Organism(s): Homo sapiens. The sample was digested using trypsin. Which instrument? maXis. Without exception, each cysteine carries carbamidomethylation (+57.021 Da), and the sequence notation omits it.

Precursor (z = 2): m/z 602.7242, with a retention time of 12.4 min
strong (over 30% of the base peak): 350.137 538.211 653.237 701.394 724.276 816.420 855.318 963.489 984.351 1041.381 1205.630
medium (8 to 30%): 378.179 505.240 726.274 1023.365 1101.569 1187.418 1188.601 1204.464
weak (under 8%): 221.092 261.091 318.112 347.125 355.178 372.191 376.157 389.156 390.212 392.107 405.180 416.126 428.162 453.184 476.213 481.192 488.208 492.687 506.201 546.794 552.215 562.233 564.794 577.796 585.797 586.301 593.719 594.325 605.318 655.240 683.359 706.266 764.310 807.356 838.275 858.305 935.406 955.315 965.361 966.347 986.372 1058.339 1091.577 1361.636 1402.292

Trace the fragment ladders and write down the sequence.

Since the precursor at m/z 602.7242 has charge 2+, its neutral mass is 1203.434 Da.

The y-ion series, read from the C-terminus, with a start of 19.018 (water plus a proton):
y ion 378.179: +359.161 = an unread stretch
y ion 538.211: +160.032 = C(+57.02)
y ion 653.237: +115.026 = D
y ion 724.276: +71.039 = A
y ion 855.318: +131.042 = M
y ion 984.351: +129.033 = E
y ion 1041.381: +57.030 = G
How far from the last y ion to MH+? 163.06 = Y

b series, read from the N-terminus, starting from a proton (1.007):
b2 221.092: +220.085 = a gap (could be G + Y, in either order)
b3 350.137: +129.045 = E
b5 552.215: +202.078 = a gap (could be A + M, or D + S, or T + T, in either order)
b ion 1058.339: +506.124 = an unread stretch
Delta (MH+ - H2O - last b): 128.09 = K

Given the precursor mass, the b ion at 1058.339 and the y ion at 378.179 break bonds that are 231.07 apart: a gap (could be A + C(+57.02), in either order)

Reading, N- to C-terminus: YGEMADC<gap 231.07>K (unresolved stretches are given as masses).

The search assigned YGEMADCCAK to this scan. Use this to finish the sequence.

C[Carbamidomethyl]A accounts for the 231.07 gap (calc. 231.068).
The peptide's calculated mass is 1203.436 Da.

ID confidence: 0.99
Matched peaks:
mz,ion
378.179,y3 +CAK
538.211,y4 +C
653.237,y5 +D
724.276,y6 +A
855.318,y7 +M
428.162,y7++
984.351,y8 +E
492.687,y8++
1041.381,y9 +G
221.092,b2 +YG
350.137,b3 +E
552.215,b5 +MA
1058.339,b9
706.266,y6-H2O
966.347,y8-H2O
1023.365,y9-H2O
593.719,p-H2O++
261.091,int(EM)
318.112,int(GEM)
392.107,int(CCA)